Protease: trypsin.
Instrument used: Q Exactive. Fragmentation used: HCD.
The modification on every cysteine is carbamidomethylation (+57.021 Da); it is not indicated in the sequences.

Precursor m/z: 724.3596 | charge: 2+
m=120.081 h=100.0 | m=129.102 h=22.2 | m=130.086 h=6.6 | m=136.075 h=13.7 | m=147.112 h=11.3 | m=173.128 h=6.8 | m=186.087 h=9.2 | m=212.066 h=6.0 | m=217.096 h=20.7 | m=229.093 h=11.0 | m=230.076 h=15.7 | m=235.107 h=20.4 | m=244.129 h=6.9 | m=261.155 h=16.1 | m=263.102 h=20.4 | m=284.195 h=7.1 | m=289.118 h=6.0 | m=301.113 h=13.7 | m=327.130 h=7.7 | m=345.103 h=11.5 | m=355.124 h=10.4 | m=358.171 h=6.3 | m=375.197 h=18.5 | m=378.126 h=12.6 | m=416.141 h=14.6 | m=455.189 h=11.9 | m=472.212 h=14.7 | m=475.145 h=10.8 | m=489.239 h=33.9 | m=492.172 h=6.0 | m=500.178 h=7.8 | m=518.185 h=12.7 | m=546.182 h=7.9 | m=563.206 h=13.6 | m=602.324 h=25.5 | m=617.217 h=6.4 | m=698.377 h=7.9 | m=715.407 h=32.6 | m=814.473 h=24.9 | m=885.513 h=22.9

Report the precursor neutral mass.
1446.705 Da = 2 × (m/z − 1.00728).

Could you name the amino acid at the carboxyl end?
Lysine, written K.

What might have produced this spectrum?
FDDNAAVLLNNNK
Assignment confidence: very high
Lower-ranked matches: none

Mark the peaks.
147.112 → y1
261.155 → y2
375.197 → y3
489.239 → y4
602.324 → y5
715.407 → y6
814.473 → y7
885.513 → y8
263.102 → b2
378.126 → b3
492.172 → b4
563.206 → b5
129.102 → y1-18
130.086 → y1-17
244.129 → y2-17
358.171 → y3-17
472.212 → y4-17
698.377 → y6-17
475.145 → b4-17
546.182 → b5-17
617.217 → b6-17
235.107 → a2
186.087 → internal NA
229.093 → internal NN
230.076 → internal DN
284.195 → internal AVL
301.113 → internal DNA
345.103 → internal DDN
416.141 → internal DDNA
120.081 → imm F

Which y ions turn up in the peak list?
y1, y2, y3, y4, y5, y6, y7 and y8.